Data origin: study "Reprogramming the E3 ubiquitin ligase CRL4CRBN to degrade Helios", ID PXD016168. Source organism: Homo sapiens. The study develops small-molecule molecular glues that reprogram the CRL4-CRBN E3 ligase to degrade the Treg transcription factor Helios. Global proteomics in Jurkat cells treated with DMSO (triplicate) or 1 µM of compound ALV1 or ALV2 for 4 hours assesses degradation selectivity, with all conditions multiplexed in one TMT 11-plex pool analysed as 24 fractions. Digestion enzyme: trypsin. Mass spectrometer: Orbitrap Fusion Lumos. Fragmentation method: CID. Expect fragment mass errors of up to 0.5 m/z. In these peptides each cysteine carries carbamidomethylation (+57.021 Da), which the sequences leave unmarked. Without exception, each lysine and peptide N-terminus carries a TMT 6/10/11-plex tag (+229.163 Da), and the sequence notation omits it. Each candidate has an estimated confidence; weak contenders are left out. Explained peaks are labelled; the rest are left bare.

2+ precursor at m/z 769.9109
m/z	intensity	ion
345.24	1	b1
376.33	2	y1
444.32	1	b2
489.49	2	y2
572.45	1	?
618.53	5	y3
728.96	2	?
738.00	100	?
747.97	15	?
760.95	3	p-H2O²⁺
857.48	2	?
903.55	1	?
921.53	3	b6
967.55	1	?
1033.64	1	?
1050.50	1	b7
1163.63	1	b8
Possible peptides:
- DVQSM[Oxidation]DELK, probability 90%
Chemical formula: C59[13C]8H113N13[15N]2O23S
Error: +0.6 ppm
Matched intensity: 14%
Bond coverage: 5 of 8
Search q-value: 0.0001
Protein match: Transcription elongation factor SPT6 (SUPT6H, Q7KZ85)
Taxon: Homo sapiens
Measured neutral mass: 1537.807 Da
Residues the ladder does not order: Q3-D6